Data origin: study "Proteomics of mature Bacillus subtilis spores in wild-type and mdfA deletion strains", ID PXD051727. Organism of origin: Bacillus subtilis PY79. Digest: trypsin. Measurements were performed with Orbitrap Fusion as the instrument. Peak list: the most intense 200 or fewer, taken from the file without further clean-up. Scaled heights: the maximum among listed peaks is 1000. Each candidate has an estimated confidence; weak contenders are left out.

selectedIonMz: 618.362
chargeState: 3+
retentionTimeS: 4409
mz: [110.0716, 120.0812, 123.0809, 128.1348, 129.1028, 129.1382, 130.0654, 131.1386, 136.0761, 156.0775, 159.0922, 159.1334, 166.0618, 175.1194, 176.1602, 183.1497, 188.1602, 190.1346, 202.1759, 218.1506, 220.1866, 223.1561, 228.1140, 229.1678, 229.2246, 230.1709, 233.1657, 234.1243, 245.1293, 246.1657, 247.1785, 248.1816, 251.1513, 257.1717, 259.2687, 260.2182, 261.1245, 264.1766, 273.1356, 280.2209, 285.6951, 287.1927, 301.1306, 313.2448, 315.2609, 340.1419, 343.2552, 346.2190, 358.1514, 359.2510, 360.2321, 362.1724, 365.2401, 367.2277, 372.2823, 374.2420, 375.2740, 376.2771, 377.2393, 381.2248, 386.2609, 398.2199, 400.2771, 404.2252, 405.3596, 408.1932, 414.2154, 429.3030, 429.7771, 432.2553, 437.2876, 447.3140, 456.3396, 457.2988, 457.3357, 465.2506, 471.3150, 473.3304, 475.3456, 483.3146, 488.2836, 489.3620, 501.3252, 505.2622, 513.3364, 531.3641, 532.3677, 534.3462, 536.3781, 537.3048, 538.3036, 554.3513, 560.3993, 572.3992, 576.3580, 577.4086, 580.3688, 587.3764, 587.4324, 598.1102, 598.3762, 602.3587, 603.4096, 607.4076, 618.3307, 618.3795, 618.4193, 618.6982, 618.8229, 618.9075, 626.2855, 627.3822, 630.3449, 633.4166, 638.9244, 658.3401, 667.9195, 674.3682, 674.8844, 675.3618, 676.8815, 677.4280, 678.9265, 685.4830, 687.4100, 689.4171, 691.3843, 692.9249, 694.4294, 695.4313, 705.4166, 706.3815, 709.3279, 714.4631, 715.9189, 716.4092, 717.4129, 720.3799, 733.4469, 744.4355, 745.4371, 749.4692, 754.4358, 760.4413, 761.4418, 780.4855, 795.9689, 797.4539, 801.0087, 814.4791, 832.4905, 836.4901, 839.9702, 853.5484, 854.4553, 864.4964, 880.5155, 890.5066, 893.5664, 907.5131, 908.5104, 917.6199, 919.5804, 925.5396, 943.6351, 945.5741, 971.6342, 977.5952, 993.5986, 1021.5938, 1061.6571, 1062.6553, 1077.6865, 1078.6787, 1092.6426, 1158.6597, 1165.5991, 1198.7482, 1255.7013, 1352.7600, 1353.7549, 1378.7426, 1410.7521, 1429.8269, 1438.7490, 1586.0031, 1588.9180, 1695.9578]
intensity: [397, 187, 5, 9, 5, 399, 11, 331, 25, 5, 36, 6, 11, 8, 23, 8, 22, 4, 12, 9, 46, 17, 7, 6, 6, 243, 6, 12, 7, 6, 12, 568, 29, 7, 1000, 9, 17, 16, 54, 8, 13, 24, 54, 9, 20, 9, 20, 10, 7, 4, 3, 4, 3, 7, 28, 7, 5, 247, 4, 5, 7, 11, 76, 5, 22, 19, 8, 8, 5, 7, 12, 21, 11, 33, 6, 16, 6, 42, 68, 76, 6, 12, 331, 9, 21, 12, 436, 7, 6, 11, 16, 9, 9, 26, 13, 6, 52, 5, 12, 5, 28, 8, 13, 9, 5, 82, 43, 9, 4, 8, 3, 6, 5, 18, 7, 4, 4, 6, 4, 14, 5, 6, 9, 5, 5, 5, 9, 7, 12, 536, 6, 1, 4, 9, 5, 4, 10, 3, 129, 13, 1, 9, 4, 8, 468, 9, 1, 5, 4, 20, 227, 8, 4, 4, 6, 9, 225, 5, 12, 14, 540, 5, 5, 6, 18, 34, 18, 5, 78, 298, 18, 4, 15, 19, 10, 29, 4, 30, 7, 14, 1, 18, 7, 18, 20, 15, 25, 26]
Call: [TMT6plex]-GLTPYFLHYGVK[TMT6plex], 99%
Modifications: a TMT 6/10/11-plex tag on the N-terminus and a TMT 6/10/11-plex tag on K12
Elemental formula: C85[13C]8H139N17[15N]2O20
Intensity explained: 66%
Bonds covered: 11 of 11
Taxon: Bacillus subtilis
Marked peaks: 376.28 y1+, 475.35 y2+, 532.37 y3+, 695.43 y4+, 832.49 y5+, 945.57 y6+, 1092.64 y7+, 1255.70 y8+, 1352.76 y9+, 676.88 y9++, 287.19 b1+, 400.28 b2+, 501.33 b3+, 598.38 b4+, 761.44 b5+, 908.51 b6+, 1021.59 b7+, 1158.66 b8+, 1378.74 b10+, 359.25 y1-NH3+, 457.34 y2-H2O+, 483.31 b3-H2O+, 580.37 b4-H2O+, 890.51 b6-H2O+, 372.28 a2+, 473.33 a3+, 733.45 a5+, 880.52 a6+, 993.60 a7+, 223.16 internal LH-CO, 251.15 internal LH, 261.12 internal PY, 273.14 internal HY-CO, 301.13 internal HY, 358.15 internal HYG, 362.17 internal TPY, 398.22 internal FLH, 408.19 internal PYF, 414.22 internal LHY, 658.34 internal PYFLH, 110.07 immonium H, 120.08 immonium F, 136.08 immonium Y, 230.17 cleaved tag, 128.13 reporter ion, 129.14 reporter ion, 131.14 reporter ion, 1353.75 y9+ isotope